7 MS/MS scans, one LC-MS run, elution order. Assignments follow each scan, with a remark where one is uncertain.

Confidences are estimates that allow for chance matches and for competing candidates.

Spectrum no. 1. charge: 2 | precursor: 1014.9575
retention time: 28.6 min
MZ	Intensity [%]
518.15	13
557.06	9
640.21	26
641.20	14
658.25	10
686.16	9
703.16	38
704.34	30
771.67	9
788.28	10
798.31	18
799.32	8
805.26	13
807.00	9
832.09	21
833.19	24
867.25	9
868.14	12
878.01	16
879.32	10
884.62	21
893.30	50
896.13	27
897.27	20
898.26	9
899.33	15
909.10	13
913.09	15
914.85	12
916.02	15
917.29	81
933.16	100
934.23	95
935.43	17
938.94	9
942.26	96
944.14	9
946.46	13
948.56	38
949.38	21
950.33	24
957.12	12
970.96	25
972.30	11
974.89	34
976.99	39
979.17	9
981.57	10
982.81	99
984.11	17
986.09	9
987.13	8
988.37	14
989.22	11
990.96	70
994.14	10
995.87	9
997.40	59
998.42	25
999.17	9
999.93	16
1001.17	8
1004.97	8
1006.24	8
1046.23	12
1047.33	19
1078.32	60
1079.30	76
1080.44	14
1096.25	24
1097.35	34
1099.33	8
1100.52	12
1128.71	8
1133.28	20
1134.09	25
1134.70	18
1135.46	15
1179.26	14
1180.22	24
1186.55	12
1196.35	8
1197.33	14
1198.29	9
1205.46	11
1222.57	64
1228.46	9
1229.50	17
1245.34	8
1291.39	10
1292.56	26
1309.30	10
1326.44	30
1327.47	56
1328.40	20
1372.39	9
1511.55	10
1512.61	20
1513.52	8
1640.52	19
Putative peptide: [TMT6plex]-GQGSVS[Phospho]ASITEGQQNEQ
Posterior probability: 70%
Runners-up: [TMT6plex]-GQGS[Phospho]VSASITEGQQNEQ (confidence 30%)
Protein's organism: Mus musculus
Marked peaks (first sequence): {"y_4": 518.15, "b_5-H2O": 640.21, "b_5": 658.25, "y_6-NH3": 686.16, "y_6": 703.16, "b_7-H3PO4": 798.31, "b_7-H3PO4 M+1": 799.32, "y_7": 832.09, "b_7-NH3": 879.32, "b_7": 896.13, "b_7 M+1": 897.27, "y_8": 933.16, "y_9": 1046.23, "b_9-H2O": 1078.32, "b_9": 1096.25, "b_10-H3PO4": 1099.33, "y_10": 1133.28, "b_10": 1197.33, "b_10 M+1": 1198.29, "b_11-H3PO4": 1228.46, "b_11": 1326.44, "y_13-H3PO4": 1372.39, "b_13": 1511.55}

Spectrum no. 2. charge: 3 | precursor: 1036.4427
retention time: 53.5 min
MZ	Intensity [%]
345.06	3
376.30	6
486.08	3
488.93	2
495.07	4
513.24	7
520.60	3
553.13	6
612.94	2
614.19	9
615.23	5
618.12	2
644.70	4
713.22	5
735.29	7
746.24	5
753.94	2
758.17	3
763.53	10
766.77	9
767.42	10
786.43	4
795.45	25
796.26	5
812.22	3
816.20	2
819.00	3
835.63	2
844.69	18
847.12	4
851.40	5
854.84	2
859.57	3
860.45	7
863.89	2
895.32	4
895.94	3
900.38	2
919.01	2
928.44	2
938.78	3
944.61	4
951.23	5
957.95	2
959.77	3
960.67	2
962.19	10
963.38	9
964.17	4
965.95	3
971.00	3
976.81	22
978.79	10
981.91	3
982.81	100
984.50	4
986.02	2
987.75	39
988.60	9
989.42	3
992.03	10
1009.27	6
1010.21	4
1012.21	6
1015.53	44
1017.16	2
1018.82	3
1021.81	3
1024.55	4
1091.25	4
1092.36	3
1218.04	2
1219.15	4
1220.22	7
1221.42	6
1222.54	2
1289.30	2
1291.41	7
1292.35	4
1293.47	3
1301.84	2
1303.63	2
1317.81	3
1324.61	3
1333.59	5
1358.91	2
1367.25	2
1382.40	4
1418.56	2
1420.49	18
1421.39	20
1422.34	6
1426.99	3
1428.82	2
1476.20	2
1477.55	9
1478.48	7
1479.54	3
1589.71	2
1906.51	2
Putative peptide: [TMT6plex]-DGSEQTDEEAEGPFS[Phospho]DDEM[Oxidation]VTHK[TMT6plex]
Posterior probability: 99%
Runners-up: none
Mods: a TMT 6/10/11-plex tag on the N-terminus, phosphorylation on S15, oxidation on M19 and a TMT 6/10/11-plex tag on K23; Calculated monoisotopic mass: 3106.3004 Da; Mass error: +1.9 ppm; Protein's organism: Mus musculus
Marked peaks: {"b_1": 345.06, "y_1": 376.30, "y_2": 513.24, "y_3": 614.19, "b_4": 618.12, "y_9-H3PO4++": 644.70, "y_4": 713.22, "b_5": 746.24, "y_11-H3PO4++": 766.77, "y_10++": 767.42, "y_12-H3PO4++": 795.45, "y_12++": 844.69, "y_5": 860.45, "y_14-H3PO4++": 895.32, "b_7": 962.19, "y_16-H3PO4++": 1024.55, "b_8": 1091.25, "b_8 M+1": 1092.36, "b_10": 1291.41, "b_10 M+1": 1292.35, "b_11": 1420.49, "b_12": 1477.55, "b_12 M+1": 1478.48, "y_12-H3PO4": 1589.71}

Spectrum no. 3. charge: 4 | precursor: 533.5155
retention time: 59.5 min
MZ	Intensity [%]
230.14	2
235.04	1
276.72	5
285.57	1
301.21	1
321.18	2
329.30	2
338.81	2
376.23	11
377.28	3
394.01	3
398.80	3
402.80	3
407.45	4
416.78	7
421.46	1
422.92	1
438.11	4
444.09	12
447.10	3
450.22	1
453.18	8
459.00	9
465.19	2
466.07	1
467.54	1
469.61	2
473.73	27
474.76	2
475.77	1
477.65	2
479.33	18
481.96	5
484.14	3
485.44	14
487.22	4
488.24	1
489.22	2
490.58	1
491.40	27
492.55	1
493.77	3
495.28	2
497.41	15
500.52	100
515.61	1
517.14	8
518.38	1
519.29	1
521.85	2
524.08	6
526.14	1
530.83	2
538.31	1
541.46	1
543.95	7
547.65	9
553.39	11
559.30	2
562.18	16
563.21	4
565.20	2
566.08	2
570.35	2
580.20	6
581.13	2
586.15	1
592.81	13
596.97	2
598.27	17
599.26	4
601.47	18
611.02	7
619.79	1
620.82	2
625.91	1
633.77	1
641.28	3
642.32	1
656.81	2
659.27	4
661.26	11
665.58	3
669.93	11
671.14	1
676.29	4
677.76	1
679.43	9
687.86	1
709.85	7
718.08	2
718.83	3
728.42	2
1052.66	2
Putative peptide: [TMT6plex]-VS[Phospho]SIPHDLC[Carbamidomethyl]HNGEK[TMT6plex]
Posterior probability: 55%
Runners-up: [TMT6plex]-VSS[Phospho]IPHDLC[Carbamidomethyl]HNGEK[TMT6plex] (confidence 45%)
Protein's organism: Mus musculus
Marked peaks (first sequence): {"y_1": 376.23, "y_1 M+1": 377.28, "b_6-H3PO4++": 416.78, "b_3-H3PO4": 485.44, "b_11-H3PO4+++": 491.40, "b_8-H3PO4++": 530.83, "y_7++": 543.95, "b_13-H3PO4+++": 553.39, "y_3": 562.18, "y_3 M+1": 563.21, "b_4-H3PO4": 598.27, "b_4-H3PO4 M+1": 599.26, "y_8++": 601.47, "b_9-H3PO4++": 611.02, "y_9++": 669.93, "y_4": 676.29, "b_10-H3PO4++": 679.43}

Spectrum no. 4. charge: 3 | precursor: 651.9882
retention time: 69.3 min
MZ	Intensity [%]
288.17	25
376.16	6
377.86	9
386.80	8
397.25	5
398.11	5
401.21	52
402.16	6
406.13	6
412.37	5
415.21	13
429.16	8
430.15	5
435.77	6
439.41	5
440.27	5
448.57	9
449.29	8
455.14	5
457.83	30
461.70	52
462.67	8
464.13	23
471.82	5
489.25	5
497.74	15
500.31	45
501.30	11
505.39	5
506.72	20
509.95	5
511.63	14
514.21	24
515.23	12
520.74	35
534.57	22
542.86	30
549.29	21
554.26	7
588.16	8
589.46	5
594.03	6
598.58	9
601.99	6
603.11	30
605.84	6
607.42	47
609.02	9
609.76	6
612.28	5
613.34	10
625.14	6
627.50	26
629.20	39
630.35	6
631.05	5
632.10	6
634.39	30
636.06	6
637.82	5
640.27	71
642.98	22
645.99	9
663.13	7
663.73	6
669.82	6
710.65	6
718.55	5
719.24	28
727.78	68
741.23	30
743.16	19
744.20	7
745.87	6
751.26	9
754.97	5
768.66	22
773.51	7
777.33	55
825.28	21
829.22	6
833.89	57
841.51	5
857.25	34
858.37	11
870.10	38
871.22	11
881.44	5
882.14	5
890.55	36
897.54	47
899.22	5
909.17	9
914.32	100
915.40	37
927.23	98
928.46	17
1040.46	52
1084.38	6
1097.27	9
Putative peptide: [TMT6plex]-SS[Phospho]QEEGIGNNEVILR
Posterior probability: 60%
Runners-up: [TMT6plex]-S[Phospho]SQEEGIGNNEVILR (confidence 35%)
Protein's organism: Mus musculus
Marked peaks (first sequence): {"y_2": 288.17, "y_3": 401.21, "y_3 M+1": 402.16, "y_7++": 429.16, "y_8++": 457.83, "y_4": 500.31, "y_4 M+1": 501.30, "b_7-H2O++": 511.63, "y_9++ or b_3-H3PO4": 514.21, "b_7++": 520.74, "y_10++": 542.86, "b_8++": 549.29, "y_11++": 607.42, "y_5": 629.20, "y_5 M+1": 630.35, "p-H2O+++": 645.99, "b_11++": 727.78, "b_4": 741.23, "y_6": 743.16, "y_6 M+1": 744.20, "b_12++": 777.33, "b_6-H3PO4": 829.22, "b_13++": 833.89, "b_14-H3PO4++": 841.51, "y_7": 857.25, "y_7 M+1": 858.37, "b_5": 870.10, "b_5 M+1": 871.22, "b_14++": 890.55, "b_6-H2O": 909.17, "y_8": 914.32, "y_8 M+1": 915.40, "b_6": 927.23, "b_7": 1040.46, "y_10": 1084.38, "b_8": 1097.27}

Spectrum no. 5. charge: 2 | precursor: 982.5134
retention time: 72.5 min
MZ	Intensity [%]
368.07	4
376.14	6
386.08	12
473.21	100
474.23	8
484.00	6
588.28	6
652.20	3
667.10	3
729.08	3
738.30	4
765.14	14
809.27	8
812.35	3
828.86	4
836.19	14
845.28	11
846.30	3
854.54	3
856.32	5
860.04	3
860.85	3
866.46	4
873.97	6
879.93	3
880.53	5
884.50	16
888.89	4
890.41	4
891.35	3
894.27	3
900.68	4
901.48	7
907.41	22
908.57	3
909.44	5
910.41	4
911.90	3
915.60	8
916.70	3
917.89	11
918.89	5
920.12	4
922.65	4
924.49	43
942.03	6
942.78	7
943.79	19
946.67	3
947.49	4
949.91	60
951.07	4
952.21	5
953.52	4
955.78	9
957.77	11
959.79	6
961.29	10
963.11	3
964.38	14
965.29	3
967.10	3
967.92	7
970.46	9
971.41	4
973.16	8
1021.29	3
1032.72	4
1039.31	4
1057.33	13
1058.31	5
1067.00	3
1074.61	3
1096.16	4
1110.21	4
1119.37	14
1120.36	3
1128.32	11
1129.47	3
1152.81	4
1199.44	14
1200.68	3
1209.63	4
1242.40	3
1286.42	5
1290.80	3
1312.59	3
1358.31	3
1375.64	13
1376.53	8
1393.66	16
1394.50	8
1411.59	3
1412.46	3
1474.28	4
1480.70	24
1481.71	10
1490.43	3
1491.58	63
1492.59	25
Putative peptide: [TMT6plex]-SS[Phospho]PALAAPDASVDPK[TMT6plex]
Posterior probability: 85%
Runners-up: [TMT6plex]-S[Phospho]SPALAAPDASVDPK[TMT6plex] (confidence 15%)
Mods: a TMT 6/10/11-plex tag on the N-terminus, phosphorylation on S2 and a TMT 6/10/11-plex tag on K15; Calculated monoisotopic mass: 1963.0069 Da; Mass error: +2.7 ppm; Protein's organism: Mus musculus
Marked peaks (first sequence): {"y_1": 376.14, "b_2-H3PO4": 386.08, "y_2": 473.21, "y_2 M+1": 474.23, "b_2": 484.00, "y_3": 588.28, "b_4": 652.20, "b_5-H3PO4": 667.10, "b_6-H3PO4": 738.30, "b_5": 765.14, "b_7-H3PO4": 809.27, "b_6": 836.19, "y_6": 845.28, "y_6 M+1": 846.30, "b_7": 907.41, "b_7 M+1": 908.57, "p-H2O++": 973.16, "b_9-H3PO4": 1021.29, "y_8-H2O": 1039.31, "y_8": 1057.33, "y_8 M+1": 1058.31, "b_9": 1119.37, "b_9 M+1": 1120.36, "y_9": 1128.32, "y_9 M+1": 1129.47, "y_10": 1199.44, "y_11": 1312.59, "b_13-H3PO4": 1393.66, "b_13-H3PO4 M+1": 1394.50, "y_13": 1480.70, "y_13 M+1": 1481.71, "b_13": 1491.58, "b_13 M+1": 1492.59}

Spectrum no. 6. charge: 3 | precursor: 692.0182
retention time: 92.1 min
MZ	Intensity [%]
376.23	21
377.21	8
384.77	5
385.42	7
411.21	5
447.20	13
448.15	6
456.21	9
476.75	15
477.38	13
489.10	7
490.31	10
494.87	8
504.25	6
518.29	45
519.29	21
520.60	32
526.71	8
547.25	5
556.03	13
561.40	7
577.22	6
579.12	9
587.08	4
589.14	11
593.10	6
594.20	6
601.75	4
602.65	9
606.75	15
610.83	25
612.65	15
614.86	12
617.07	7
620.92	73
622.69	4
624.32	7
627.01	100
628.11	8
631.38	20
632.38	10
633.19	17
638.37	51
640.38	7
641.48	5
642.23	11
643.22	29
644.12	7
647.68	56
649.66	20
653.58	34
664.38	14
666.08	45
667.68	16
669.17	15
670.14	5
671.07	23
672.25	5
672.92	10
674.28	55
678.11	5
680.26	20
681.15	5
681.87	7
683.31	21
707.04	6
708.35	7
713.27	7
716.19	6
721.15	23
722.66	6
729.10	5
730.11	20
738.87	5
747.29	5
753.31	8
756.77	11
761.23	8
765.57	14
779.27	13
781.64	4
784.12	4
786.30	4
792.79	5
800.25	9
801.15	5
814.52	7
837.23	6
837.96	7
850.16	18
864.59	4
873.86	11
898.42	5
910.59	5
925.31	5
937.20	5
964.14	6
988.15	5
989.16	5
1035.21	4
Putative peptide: [TMT6plex]-SS[Phospho]SS[Phospho]LLASPSHIAAK[TMT6plex]
Posterior probability: 25%
Runners-up: [TMT6plex]-SS[Phospho]S[Phospho]SLLASPSHIAAK[TMT6plex] (confidence 20%); [TMT6plex]-SSS[Phospho]S[Phospho]LLASPSHIAAK[TMT6plex] (confidence 15%); [TMT6plex]-S[Phospho]S[Phospho]SSLLASPSHIAAK[TMT6plex] (confidence 15%)
Marked peaks (first sequence): {"y_1": 376.23, "y_2": 447.20, "a_2": 456.21, "y_7++": 476.75, "y_3": 518.29, "y_3 M+1": 519.29, "y_8++": 520.60, "y_9++": 556.03, "y_10++": 612.65, "y_4": 631.38, "y_4 M+1": 632.38, "b_10++": 653.58, "y_11++": 669.17, "b_12-H3PO4++": 730.11, "b_5-H3PO4": 753.31, "b_13-H3PO4++": 765.57, "b_14++": 850.16}

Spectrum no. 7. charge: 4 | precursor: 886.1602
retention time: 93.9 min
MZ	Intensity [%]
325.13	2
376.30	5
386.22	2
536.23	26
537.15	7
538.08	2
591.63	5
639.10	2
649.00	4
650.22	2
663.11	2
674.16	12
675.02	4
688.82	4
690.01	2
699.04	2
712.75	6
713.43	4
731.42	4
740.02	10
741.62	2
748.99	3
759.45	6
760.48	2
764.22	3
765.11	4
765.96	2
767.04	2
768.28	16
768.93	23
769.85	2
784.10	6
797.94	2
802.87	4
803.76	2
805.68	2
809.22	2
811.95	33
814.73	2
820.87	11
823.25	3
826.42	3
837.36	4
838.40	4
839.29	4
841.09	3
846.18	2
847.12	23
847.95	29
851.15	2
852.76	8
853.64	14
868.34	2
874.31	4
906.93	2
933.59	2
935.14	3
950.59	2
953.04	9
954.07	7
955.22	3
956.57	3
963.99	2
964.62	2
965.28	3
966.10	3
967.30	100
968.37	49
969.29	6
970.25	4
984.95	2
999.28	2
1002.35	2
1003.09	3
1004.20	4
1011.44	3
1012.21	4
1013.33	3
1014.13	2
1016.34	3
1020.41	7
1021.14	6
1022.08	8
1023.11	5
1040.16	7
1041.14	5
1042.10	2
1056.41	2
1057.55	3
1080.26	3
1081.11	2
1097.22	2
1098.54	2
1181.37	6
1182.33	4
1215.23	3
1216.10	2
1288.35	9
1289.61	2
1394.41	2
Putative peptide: [TMT6plex]-EEDAPPVPS[Phospho]PTSC[Carbamidomethyl]TAASGPSLTDNSDIC[Carbamidomethyl]K[TMT6plex]
Posterior probability: 25%
Runners-up: [TMT6plex]-EEDAPPVPSPTS[Phospho]C[Carbamidomethyl]TAASGPSLTDNSDIC[Carbamidomethyl]K[TMT6plex] (confidence 20%); [TMT6plex]-EEDAPPVPSPTSC[Carbamidomethyl]TAASGPS[Phospho]LTDNSDIC[Carbamidomethyl]K[TMT6plex] (confidence 20%); [TMT6plex]-EEDAPPVPSPTSC[Carbamidomethyl]TAAS[Phospho]GPSLTDNSDIC[Carbamidomethyl]K[TMT6plex] (confidence 15%)
Protein's organism: Mus musculus
Marked peaks (first sequence): {"y_1": 376.30, "y_2": 536.23, "y_2 M+1": 537.15, "b_4": 674.16, "b_4 M+1": 675.02, "y_11++": 740.02, "y_4": 764.22, "y_12++": 768.28, "y_13++": 811.95, "y_14++": 847.12, "y_6": 965.28, "b_7": 967.30, "b_7 M+1": 968.37, "y_7": 1080.26, "y_7 M+1": 1081.11, "y_8": 1181.37, "y_8 M+1": 1182.33, "y_22++ or y_23-H3PO4++": 1288.35}

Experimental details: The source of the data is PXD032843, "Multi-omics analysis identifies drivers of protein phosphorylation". The sample analysed here came from Mus musculus. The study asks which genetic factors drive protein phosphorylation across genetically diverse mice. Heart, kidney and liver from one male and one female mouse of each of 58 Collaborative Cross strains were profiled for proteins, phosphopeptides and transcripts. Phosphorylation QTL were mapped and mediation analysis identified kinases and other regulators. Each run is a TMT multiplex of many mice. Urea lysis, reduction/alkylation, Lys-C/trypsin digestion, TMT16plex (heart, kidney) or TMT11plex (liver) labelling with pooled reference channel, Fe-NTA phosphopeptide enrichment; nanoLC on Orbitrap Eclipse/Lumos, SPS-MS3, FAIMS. Sample conditions: strain: Collaborative Cross strains (mixed in multiplex); material: liver; treatment: fasted 6 hours; extract: Fe-NTA phosphopeptide enrichment; multiplexed samples: male and female mice of 58 Collaborative Cross strains plus pooled reference. The proteins had been digested by trypsin. These are CID spectra. Fragment m/z values are accurate only to about 0.5.